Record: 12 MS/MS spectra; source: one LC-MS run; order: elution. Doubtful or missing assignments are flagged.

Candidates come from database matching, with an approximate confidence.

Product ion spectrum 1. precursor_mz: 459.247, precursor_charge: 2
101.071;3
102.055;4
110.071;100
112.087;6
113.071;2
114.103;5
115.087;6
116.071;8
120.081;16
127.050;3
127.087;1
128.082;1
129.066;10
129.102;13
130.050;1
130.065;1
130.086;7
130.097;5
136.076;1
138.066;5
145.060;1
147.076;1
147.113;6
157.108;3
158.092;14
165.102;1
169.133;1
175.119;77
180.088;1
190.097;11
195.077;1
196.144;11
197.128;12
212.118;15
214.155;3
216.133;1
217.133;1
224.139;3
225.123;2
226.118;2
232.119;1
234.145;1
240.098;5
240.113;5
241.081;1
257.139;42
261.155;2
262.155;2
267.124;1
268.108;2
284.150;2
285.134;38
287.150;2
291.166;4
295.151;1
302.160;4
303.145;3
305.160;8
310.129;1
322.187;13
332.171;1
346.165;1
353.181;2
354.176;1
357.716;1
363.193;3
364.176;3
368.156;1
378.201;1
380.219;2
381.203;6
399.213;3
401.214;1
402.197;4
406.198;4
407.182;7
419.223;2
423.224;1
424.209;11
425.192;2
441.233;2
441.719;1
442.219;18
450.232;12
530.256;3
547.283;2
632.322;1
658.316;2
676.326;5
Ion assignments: no assignments
Assignment: no peptide assigned

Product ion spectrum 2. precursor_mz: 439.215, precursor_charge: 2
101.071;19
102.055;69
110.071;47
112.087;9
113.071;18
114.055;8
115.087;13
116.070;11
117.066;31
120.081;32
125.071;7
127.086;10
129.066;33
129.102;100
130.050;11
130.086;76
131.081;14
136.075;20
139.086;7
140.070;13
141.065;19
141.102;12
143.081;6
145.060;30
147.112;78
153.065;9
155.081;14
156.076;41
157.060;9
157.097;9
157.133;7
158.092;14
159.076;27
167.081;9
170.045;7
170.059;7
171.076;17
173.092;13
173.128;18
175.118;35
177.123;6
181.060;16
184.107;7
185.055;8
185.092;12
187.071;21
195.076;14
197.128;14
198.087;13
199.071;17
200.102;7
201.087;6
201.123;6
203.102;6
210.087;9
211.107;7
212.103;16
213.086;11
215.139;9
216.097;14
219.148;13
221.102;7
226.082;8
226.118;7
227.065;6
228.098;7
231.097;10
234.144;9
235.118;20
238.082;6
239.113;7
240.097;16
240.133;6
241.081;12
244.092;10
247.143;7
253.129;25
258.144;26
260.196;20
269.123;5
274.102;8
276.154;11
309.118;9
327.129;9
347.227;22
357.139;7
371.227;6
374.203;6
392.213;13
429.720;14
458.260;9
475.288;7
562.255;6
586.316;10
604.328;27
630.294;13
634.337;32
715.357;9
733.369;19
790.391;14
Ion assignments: y1 +K at 147.112 | y2 +L at 260.196 | y3 +S at 347.227 | y4 +Q at 475.288 | y5 +E at 604.328 | y6 +E at 733.369 | y7 +G at 790.391 | b2 +SG at 145.060 | b3 +E at 274.102 | y1-H2O at 129.102 | y1-NH3 at 130.086 | y4-NH3 at 458.260 | y5-H2O at 586.316 | y6-H2O at 715.357 | a2 at 117.066 | Q immonium at 101.071 | E immonium at 102.055
Assignment: SGEEQSLK
Estimated probability: 0.98
Formula: C35H60N10O16; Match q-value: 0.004; Protein match: 26S proteasome regulatory subunit 8 (bma-rpt-6, A0A0J9XQZ3)

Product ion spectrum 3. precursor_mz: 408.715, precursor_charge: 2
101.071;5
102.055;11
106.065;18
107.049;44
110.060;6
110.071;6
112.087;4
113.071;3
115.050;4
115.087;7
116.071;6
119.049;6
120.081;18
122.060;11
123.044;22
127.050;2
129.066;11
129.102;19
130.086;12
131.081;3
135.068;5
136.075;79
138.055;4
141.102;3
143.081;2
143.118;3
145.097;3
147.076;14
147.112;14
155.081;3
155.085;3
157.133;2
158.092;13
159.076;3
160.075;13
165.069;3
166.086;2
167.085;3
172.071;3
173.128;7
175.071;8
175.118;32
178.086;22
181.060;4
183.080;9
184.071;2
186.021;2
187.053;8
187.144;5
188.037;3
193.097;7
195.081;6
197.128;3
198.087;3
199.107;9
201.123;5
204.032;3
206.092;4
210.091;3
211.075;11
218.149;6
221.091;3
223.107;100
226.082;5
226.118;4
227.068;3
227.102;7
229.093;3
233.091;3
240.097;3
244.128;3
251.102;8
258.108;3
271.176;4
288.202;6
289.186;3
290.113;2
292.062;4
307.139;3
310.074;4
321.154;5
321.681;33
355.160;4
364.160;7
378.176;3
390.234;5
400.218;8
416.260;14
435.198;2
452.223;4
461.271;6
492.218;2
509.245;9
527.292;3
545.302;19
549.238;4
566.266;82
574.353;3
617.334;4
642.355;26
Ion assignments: y1 +R at 175.118 | y2 +I at 288.202 | y3 +Q at 416.260 | y4 +E at 545.302 | y5 +P at 642.355 | y5++ at 321.681 | b2 +SS at 175.071 | y1-NH3 at 158.092 | y2-NH3 at 271.176 | y4-H2O at 527.292 | a2 at 147.076 | a3 at 244.128 | Q immonium at 101.071 | E immonium at 102.055 | R-NH3 immonium at 112.087
Assignment: SSPEQIR
Estimated probability: 0.80

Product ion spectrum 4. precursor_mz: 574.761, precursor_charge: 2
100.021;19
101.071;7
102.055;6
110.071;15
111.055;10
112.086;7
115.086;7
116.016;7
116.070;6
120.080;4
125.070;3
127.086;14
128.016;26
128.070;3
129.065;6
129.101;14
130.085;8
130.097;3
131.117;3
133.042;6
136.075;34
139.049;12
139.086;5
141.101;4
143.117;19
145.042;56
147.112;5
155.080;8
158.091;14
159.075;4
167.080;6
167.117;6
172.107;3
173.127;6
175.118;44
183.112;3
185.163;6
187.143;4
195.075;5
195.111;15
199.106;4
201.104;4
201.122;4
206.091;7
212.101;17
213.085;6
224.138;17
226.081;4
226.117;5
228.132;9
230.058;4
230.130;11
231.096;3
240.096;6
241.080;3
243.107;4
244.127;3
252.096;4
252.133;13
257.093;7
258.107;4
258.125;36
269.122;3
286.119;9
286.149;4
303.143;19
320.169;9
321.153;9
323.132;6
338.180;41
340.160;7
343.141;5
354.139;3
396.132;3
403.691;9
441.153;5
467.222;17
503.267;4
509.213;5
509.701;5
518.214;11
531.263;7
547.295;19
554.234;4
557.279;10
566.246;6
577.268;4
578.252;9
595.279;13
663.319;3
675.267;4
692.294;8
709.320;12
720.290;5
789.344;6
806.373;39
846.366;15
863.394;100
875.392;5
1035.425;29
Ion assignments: no assignments
Assignment: unidentified

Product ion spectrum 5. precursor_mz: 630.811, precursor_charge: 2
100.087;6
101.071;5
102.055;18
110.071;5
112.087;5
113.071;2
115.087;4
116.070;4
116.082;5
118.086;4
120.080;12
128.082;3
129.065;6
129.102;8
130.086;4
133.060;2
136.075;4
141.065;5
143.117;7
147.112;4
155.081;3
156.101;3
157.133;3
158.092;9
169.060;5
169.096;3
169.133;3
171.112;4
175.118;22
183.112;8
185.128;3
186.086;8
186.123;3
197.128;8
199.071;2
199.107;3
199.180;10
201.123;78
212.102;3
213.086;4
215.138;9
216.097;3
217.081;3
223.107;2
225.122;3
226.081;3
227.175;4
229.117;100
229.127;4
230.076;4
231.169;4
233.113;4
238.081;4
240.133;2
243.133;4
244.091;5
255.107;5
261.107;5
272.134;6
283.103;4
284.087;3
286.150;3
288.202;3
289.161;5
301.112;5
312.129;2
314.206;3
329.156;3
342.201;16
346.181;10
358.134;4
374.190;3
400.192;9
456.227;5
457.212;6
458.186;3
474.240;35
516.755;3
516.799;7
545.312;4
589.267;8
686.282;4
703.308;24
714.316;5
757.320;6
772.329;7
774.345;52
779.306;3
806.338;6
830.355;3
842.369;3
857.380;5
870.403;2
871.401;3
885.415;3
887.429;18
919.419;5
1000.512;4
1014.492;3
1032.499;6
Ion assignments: no assignments
Assignment: unidentified

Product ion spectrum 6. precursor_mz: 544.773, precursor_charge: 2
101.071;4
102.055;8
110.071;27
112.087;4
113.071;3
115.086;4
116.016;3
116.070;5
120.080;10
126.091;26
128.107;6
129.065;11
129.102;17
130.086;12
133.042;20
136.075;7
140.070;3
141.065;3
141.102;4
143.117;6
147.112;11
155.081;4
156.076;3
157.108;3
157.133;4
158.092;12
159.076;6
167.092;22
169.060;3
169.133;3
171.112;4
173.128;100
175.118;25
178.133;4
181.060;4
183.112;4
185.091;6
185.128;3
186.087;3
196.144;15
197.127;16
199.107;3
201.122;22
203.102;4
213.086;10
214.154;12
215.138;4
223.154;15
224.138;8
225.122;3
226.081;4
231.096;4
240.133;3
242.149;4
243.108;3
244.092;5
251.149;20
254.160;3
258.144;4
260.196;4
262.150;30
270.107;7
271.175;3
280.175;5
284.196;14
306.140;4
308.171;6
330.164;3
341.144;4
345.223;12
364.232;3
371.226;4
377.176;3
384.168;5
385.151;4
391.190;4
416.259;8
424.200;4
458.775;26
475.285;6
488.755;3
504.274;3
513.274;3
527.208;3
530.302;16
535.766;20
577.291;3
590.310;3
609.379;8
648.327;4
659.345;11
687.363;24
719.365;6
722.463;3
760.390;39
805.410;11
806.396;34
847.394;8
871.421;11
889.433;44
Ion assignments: y1 +R at 175.118 | y2 +S at 262.150 | y3 +E at 391.190 | y4 +L at 504.274 | b2 +QN at 243.108 | y1-H2O at 157.108 | y1-NH3 at 158.092 | b2-NH3 at 226.081 | a1 at 101.071 | p-H2O++ at 535.766 | E immonium at 102.055 | R-NH3 immonium at 112.087
Assignment: QNDNLLESR
Estimated probability: 0.40

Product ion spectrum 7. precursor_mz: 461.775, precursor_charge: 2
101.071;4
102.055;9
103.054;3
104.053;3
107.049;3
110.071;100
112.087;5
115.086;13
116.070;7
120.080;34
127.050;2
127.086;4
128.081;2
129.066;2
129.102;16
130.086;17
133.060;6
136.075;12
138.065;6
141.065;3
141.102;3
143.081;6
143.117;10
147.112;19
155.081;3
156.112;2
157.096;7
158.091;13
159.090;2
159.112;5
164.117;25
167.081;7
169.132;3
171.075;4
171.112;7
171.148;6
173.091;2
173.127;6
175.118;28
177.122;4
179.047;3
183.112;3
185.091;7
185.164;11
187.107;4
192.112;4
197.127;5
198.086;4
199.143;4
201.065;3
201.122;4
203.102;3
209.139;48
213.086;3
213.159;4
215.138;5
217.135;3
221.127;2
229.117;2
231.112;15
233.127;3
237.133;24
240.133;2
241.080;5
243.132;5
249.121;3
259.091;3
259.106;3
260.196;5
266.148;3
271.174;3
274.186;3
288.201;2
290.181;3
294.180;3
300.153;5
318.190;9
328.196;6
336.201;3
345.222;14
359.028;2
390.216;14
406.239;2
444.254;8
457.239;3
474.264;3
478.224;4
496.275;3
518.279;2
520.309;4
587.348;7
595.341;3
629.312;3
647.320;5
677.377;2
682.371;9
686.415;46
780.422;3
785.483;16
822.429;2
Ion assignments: y1 +R at 175.118 | y2 +L at 288.201 | y3 +G at 345.222 | y4 +E at 474.264 | y5 +I at 587.348 | y5++ at 294.180 | y6 +V at 686.415 | y7 +V at 785.483 | b2 +HV at 237.133 | b3 +V at 336.201 | y1-NH3 at 158.091 | y2-NH3 at 271.174 | y3-NH3 at 328.196 | y4-NH3 at 457.239 | b3-H2O at 318.190 | a2 at 209.139 | internal-GL-CO at 143.117 | internal-GL at 171.112 | internal-VV-CO at 171.148 | internal-VI-CO at 185.164 | internal-VV at 199.143 | internal-VI at 213.159 | internal-IE-CO at 215.138 | internal-IE at 243.132 | internal-IEG at 300.153 | E immonium at 102.055 | H immonium at 110.071 | R-NH3 immonium at 112.087
Assignment: HVVIEGLR
Estimated probability: 0.95
Formula: C41H71N13O11; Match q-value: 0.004

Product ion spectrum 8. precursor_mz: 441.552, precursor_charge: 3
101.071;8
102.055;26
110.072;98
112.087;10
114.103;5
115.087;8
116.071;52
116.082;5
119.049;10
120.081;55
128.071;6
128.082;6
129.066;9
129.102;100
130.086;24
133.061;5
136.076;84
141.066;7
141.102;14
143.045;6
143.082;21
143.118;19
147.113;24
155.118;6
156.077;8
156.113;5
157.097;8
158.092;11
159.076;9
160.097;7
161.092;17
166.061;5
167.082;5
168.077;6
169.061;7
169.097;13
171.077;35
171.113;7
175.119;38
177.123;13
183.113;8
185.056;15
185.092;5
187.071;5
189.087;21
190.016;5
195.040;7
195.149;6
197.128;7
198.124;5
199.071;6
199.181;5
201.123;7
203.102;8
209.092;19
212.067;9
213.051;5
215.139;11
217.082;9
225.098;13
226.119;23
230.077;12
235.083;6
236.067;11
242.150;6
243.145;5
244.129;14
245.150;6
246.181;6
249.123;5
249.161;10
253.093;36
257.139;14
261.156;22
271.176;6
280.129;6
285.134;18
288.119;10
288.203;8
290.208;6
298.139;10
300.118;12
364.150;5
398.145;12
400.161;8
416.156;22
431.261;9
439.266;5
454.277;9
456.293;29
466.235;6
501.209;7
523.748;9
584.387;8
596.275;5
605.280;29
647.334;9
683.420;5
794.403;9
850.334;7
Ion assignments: y1 +K at 147.113 | y2 +N at 261.156 | y4 +AV at 431.261 | y6 +TD at 647.334 | y7 +F at 794.403 | y8++ +H at 466.235 | y9++ +D at 523.748 | y10++ +Y at 605.280 | y1-H2O at 129.102 | y1-NH3 at 130.086 | y2-H2O at 243.145 | y2-NH3 at 244.129 | y10-H2O++ at 596.275 | a2 at 249.161 | internal-TDA at 288.119 | internal-FTD at 364.150 | internal-DHF at 400.161 | internal-YDH at 416.156 | internal-DHFT at 501.209 | H immonium at 110.072 | F immonium at 120.081 | Y immonium at 136.076
Assignment: IYDHFTDAVNK
Estimated probability: 0.98
Formula: C60H87N15O19; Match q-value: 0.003; Protein match: Dolichyl-diphosphooligosaccharide--protein glycosyltransferase subunit 1 (Bma-ribo-1, A0A0K0JKY4)

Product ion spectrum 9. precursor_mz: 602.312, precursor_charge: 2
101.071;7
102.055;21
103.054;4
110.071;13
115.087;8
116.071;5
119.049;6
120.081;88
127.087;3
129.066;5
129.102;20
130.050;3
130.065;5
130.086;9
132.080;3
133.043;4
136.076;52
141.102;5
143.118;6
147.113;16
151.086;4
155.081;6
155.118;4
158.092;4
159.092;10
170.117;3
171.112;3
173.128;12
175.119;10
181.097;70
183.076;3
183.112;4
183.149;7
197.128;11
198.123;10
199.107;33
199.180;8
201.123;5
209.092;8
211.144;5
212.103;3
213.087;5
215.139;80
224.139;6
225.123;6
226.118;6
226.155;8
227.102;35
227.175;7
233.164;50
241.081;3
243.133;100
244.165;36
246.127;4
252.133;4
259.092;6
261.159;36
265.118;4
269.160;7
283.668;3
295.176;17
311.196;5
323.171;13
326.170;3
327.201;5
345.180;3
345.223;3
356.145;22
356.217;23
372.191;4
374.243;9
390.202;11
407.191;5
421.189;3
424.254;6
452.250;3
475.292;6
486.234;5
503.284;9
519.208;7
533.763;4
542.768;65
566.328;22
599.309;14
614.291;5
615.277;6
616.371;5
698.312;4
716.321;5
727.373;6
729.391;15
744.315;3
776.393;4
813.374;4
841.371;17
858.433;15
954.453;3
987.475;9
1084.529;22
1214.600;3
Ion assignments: y1 +K at 147.113 | y2 +N at 261.159 | y3 +E at 390.202 | y4 +L at 503.284 | b2 +TI at 215.139 | y1-H2O at 129.102 | y1-NH3 at 130.086 | y3-H2O at 372.191 | y8-H2O++ at 486.234 | b2-H2O at 197.128 | E immonium at 102.055
Assignment: TIDKNELENK
Estimated probability: 0.30
Could also be: TFFRVYENK, probability 0.10

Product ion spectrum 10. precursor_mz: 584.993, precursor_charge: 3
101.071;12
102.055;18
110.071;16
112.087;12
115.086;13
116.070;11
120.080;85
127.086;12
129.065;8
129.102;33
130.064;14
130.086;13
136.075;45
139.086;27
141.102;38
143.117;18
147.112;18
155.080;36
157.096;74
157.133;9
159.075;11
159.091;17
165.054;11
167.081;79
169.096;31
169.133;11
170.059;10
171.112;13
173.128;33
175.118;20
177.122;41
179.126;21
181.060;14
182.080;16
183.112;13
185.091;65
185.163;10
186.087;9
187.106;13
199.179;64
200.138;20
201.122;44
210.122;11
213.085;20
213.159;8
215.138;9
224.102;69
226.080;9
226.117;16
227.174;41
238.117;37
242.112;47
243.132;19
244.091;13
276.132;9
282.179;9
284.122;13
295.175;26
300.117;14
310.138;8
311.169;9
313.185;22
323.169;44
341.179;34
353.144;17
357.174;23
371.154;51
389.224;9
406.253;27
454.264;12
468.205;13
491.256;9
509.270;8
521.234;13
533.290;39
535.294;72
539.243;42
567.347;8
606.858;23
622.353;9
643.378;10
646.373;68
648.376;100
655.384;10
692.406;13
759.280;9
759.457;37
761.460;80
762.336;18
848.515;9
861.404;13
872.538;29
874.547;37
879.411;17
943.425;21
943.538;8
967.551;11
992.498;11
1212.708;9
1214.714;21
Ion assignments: no assignments
Assignment: unknown

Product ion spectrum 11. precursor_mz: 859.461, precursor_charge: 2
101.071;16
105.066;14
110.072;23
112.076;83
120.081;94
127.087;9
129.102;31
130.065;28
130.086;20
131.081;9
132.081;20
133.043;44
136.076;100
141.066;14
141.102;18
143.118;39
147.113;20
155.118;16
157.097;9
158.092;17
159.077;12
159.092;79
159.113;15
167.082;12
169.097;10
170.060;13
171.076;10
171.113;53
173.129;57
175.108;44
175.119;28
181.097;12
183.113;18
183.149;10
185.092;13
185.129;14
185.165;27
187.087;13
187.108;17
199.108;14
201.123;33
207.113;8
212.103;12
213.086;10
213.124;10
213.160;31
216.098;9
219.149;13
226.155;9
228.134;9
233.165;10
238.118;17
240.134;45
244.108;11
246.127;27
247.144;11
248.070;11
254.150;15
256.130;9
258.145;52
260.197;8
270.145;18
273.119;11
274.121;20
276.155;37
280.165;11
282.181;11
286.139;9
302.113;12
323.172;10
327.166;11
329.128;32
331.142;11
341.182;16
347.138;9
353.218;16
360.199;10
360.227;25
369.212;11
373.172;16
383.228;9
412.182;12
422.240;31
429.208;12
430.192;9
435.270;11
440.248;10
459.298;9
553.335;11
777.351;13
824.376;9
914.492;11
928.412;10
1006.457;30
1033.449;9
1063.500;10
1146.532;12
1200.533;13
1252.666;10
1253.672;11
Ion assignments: y1 +R at 175.119 | y3 +NA at 360.199 | y9 at 1033.449 | y10 +I at 1146.532 | b2 +VL at 213.160 | b3 +F at 360.227 | b4 +V at 459.298 | y1-NH3 at 158.092 | a2 at 185.165 | F immonium at 120.081
Assignment: VLFVIINTDVEDNAR
Estimated probability: 0.55

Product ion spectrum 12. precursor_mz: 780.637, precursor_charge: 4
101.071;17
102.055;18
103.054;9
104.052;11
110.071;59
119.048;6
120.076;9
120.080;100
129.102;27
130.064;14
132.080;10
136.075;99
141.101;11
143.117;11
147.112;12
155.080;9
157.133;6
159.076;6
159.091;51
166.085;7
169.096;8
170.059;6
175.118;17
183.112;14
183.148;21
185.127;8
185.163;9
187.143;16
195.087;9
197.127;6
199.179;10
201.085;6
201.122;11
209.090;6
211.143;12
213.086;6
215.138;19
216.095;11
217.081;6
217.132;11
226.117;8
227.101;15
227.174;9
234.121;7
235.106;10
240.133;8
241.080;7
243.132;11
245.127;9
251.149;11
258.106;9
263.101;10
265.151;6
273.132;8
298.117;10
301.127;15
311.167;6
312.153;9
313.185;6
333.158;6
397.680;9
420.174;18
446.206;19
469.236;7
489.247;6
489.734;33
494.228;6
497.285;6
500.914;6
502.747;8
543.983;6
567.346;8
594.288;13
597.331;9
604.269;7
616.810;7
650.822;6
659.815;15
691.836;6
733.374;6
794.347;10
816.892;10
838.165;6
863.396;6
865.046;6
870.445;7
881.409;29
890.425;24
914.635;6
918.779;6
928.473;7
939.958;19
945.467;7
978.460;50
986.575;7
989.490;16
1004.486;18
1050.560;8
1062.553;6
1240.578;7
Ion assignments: no assignments
Assignment: no reliable match

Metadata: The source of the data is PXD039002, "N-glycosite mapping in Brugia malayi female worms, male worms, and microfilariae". The sample analysed here came from Brugia malayi. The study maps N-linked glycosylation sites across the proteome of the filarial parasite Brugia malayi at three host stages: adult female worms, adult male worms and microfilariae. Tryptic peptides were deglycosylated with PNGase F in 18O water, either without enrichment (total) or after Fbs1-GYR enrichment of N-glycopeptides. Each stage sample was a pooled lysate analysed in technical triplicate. Sample conditions: material: microfilariae; time: microfilariae; treatment: PNGase F deglycosylation in 18O water; extract: total tryptic peptides (no enrichment). Enzyme: trypsin. The fragmentation method was HCD, and the measurements were made on Q Exactive.